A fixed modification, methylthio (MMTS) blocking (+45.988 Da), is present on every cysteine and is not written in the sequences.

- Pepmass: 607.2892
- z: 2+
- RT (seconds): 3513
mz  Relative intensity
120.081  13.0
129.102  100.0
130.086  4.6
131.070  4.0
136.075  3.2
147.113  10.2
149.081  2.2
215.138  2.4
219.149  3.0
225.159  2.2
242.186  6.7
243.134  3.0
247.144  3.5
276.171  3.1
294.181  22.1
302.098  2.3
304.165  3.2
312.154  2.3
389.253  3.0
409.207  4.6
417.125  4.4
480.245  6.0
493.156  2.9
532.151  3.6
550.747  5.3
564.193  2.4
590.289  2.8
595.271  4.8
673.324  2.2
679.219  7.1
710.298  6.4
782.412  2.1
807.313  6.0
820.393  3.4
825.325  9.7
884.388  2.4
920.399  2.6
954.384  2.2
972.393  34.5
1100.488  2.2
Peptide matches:
1) LKFDDDADFK	99%
PTMs: none | Theoretical neutral mass: 1212.5663 Da | Cleavages seen: 9 of 9 | Taxon: Marchantia polymorpha | Order not shown by the fragments: none
Labelled peaks: 129.10 (y1-H2O), 972.39 (y8), 294.18 (y2), 120.08 (immonium F), 147.11 (y1), 825.33 (y7), 242.19 (b2), 710.30 (y6), 807.31 (y7-H2O), 480.25 (y4), 550.75 (y9 2+), 595.27 (y5), 130.09 (y1-NH3), 409.21 (y3), 417.13 (internal-DDDA), 276.17 (y2-H2O), 389.25 (b3), 493.16 (internal-FDDD), 920.40 (b8), 302.10 (internal-DDA), 1100.49 (y9), 954.38 (y8-H2O), 225.16 (b2-NH3)

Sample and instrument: The sample was obtained from Marchantia polymorpha. The protein sample was treated with trypsin for digestion. Recorded with HCD fragmentation (instrument: Orbitrap Exploris 480).